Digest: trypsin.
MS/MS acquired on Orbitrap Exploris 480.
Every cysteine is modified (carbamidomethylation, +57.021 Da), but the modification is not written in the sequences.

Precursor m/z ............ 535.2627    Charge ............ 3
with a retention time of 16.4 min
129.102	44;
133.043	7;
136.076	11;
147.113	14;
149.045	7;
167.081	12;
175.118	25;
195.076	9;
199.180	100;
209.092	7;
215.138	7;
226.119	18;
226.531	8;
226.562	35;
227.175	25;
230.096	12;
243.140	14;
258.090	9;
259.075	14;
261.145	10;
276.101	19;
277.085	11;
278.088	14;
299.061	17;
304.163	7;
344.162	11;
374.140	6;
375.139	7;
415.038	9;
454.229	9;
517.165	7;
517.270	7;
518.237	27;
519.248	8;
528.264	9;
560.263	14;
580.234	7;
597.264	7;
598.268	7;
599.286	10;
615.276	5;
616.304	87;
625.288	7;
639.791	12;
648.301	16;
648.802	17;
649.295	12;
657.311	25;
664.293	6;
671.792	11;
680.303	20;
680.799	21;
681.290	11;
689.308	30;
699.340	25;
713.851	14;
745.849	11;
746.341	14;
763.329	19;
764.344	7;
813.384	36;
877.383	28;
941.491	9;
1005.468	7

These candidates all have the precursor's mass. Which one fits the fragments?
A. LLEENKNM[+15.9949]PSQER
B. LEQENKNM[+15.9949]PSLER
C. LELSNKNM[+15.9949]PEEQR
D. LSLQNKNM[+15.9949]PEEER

A

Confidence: high
Interpreted peaks:
175.118 → y1
304.163 → y2
519.248 → y4
616.304 → y5
763.329 → y6
877.383 → y7
1005.468 → y8
560.263 → y9^2
689.308 → y11^2
745.849 → y12^2
227.175 → b2
599.286 → y5-17
699.340 → y6-64
813.384 → y7-64
528.264 → y9-64^2
680.303 → y11-18^2
680.799 → y11-17^2
713.851 → y12-64^2
199.180 → a2